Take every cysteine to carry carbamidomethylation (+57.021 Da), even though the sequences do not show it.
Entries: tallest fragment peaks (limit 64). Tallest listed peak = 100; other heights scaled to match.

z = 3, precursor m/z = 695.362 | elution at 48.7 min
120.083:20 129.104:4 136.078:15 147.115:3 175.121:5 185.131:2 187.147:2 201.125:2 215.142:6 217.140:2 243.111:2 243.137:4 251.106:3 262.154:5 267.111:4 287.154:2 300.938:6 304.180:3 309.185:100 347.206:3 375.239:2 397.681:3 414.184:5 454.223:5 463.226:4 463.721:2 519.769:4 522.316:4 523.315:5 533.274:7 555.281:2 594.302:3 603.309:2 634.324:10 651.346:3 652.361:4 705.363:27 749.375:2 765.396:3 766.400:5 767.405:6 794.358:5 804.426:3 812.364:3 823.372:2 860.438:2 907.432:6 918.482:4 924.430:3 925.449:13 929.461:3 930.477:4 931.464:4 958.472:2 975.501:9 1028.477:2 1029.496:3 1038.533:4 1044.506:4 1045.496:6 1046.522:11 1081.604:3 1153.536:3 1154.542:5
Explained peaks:
| m/z | ion |
|---|---|
| 175.121 | y1 +R |
| 347.206 | y3 +AT |
| 533.274 | y5 +GE |
| 634.324 | y6 +T |
| 705.363 | y7 +A |
| 804.426 | y8 +V |
| 918.482 | y9 +N |
| 975.501 | y10 +G |
| 1046.522 | y11 +A |
| 267.111 | b2 +EH |
| 414.184 | b3 +F |
| 812.364 | b7 |
| 925.449 | b8 +L |
| 463.226 | b8++ |
| 1038.533 | b9 +I |
| 519.769 | b9++ |
| 555.281 | b10++ +A |
| 958.472 | y10-NH3 |
| 1029.496 | y11-NH3 |
| 794.358 | b7-H2O |
| 397.681 | b7-H2O++ |
| 907.432 | b8-H2O |
| 454.223 | b8-H2O++ |
| 767.405 | b15-H2O++ |
| 860.438 | b17-H2O++ |
| 243.111 | int. AGN |
| 120.083 | imm(F) |
Proposed sequence: EHFPEATLIAGNVATGEATR, 0.99
Modified residues: none
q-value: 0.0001
Source protein: Inosine-5'-monophosphate dehydrogenase (guaB, A0AAW9K2J8)
Observed mass: 2083.064 Da

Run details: Experimental condition: material: bacterial cells; medium: meat simulation medium; time: exponential growth phase. The peptides come from proteins digested with trypsin. Instrument = Q Exactive HF-X; fragmentation = HCD.